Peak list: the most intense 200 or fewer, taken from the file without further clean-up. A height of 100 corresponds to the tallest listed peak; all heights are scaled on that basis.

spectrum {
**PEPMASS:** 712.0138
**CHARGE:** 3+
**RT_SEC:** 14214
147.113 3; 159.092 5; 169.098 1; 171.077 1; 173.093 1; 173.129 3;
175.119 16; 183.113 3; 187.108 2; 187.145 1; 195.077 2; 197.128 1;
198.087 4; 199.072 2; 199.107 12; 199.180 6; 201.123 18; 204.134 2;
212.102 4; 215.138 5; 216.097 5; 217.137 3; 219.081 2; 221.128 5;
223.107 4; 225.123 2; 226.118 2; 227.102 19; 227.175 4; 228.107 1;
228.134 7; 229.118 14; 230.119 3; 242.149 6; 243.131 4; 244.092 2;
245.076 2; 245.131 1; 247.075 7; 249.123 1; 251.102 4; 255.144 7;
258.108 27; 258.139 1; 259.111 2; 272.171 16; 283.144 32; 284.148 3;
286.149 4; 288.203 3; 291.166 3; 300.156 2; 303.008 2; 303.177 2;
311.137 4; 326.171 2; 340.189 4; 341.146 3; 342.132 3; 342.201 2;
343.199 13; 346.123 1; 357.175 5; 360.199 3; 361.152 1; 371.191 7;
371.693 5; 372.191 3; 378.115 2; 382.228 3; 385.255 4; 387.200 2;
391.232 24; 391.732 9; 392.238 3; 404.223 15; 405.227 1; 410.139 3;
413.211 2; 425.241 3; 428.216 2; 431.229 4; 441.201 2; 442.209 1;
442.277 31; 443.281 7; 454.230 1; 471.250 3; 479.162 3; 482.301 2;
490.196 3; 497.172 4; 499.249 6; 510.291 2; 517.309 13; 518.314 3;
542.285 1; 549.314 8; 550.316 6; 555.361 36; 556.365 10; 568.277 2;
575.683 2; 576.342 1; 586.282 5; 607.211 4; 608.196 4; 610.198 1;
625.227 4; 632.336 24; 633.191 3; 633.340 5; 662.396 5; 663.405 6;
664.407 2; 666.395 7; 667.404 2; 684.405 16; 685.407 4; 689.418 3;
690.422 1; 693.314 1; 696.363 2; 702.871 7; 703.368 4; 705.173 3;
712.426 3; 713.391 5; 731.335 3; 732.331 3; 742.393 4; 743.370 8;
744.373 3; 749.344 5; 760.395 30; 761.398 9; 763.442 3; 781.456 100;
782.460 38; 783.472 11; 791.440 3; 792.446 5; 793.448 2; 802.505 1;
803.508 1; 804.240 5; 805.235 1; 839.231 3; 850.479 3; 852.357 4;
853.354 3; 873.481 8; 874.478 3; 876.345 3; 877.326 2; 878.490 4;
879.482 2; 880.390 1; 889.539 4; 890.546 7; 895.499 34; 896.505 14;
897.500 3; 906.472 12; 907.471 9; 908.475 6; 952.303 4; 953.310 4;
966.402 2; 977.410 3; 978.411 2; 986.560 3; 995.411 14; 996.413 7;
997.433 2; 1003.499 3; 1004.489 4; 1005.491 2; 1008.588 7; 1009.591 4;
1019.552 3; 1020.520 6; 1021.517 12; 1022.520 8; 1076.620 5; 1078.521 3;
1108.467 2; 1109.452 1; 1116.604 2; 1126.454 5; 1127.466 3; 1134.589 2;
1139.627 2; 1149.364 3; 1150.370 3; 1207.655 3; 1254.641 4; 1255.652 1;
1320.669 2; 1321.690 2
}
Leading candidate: AADIQSYMDMLNPELGLPR
Confidence: 0.99
Molecular formula: C92H148N24O30S2; Theoretical neutral mass: 2133.0235 Da; Precursor error: -1.8 ppm; Explained intensity: 54%; Backbone bonds with an ion: 16 of 18
Assigned peaks: 175.12 y1, 198.09 int(QS-H2O), 199.11 int(PE-CO), 201.12 int(DI-CO), 212.10 int(NP), 216.10 int(QS), 217.14 int(ML-CO), 219.08 int(MD-CO), 223.11 int(SY-CO), 227.10 int(PE), 228.11 int(PE) isotope, 228.13 int(LN), 229.12 int(DI), 230.12 int(DI) isotope, 242.15 int(IQ), 245.13 int(ML), 247.08 int(MD), 251.10 int(SY), 255.14 y2-NH3, 258.11 b3, 259.11 b3 isotope, 272.17 y2, 300.16 int(ADI), 340.19 int(PEL), 341.15 int(NPE), 343.20 a4, 357.18 int(DIQ), 371.19 b4, 372.19 b4 isotope, 378.12 int(MDM), 382.23 y7-H2O++, 385.26 y3, 391.23 y7++, 391.73 y7++ isotope, 410.14 int(YMD), 428.22 int(ADIQ), 442.28 y4, 443.28 y4 isotope, 454.23 int(LNPE), 497.17 int(SYMD), 499.25 b5, 510.29 int(PELGL), 555.36 y5, 556.37 y5 isotope, 568.28 b6-H2O, 586.28 b6, 666.40 y6-H2O, 667.40 y6-H2O isotope, 684.41 y6, 685.41 y6 isotope, 731.34 b7-H2O, 749.34 b7, 763.44 y7-H2O, 781.46 y7, 782.46 y7 isotope, 880.39 b8, 895.50 y8, 896.51 y8 isotope, 977.41 b9-H2O, 978.41 b9-H2O isotope, 995.41 b9, 996.41 b9 isotope, 1008.59 y9, 1009.59 y9 isotope, 1126.45 b10, 1127.47 b10 isotope, 1139.63 y10, 1254.64 y11, 1255.65 y11 isotope

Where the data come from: Organism of origin: Homo sapiens. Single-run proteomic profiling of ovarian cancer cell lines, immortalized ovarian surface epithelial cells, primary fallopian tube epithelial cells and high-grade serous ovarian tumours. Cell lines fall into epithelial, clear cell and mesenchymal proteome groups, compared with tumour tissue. enzyme=trypsin. Peptides were fragmented with HCD.